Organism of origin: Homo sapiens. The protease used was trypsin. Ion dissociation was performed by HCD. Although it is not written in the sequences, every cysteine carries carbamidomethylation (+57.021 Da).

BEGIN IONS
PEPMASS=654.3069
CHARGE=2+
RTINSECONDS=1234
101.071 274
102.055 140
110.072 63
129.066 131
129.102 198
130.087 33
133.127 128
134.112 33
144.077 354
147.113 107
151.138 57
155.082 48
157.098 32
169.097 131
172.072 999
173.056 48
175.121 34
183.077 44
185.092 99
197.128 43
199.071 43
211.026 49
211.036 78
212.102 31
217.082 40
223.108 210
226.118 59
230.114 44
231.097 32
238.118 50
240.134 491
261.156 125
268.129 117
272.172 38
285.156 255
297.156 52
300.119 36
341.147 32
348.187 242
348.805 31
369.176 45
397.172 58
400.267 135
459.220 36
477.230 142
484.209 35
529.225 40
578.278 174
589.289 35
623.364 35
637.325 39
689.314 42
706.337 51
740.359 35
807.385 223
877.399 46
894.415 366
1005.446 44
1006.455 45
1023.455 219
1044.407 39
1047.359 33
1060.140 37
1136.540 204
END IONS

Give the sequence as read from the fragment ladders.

From precursor m/z 654.3069 and charge 2+, the neutral mass comes to 1306.599 Da.

Series: y; read from: C-terminus; start: water plus a proton (19.018):
y1 147.113: +128.095 = K
y2 261.156: +114.043 = N
y3 348.187: +87.031 = S
y4 477.230: +129.043 = E
y5 578.278: +101.048 = T
y6 706.337: +128.059 = Q
y7 807.385: +101.048 = T
y8 894.415: +87.030 = S
y9 1023.455: +129.040 = E
y10 1136.540: +113.085 = L/I
Mass difference, last y ion to MH+: 171.07 = maybe G + N; order not shown

With a proton (1.007) as the starting point, the b ladder from the N-terminus reads:
b(n) 172.072: +171.065 = maybe G + N; order not shown
b(n) 285.156: +113.084 = L/I

These singly charged ions give only part of the sequence: (171.065 Da)LESTQTESNK. Leu and Ile weigh the same, so both are written L.

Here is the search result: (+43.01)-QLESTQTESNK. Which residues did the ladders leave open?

171.065 Da is (+43.01)-Q, whose residues add up to 171.064.
Peptide mass: 1306.600 Da (calculated).

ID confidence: 0.99
Peaks accounted for: 101.071 immonium Q, 102.055 immonium E, 129.102 y1-H2O, 130.087 y1-NH3, 144.077 a1, 147.113 y1, 172.072 b1, 199.071 internal-ES-H2O, 212.102 internal-TQ-H2O, 217.082 internal-ES, 230.114 internal-TQ, 231.097 internal-TE, 261.156 y2, 268.129 b2-NH3, 285.156 b2, 348.187 y3, 397.172 b3-NH3, 459.220 y4-H2O, 477.230 y4, 484.209 b4-NH3, 578.278 y5, 689.314 y6-NH3, 706.337 y6, 807.385 y7, 894.415 y8, 1005.446 y9-H2O, 1006.455 y9-H2O iso1, 1023.455 y9, 1136.540 y10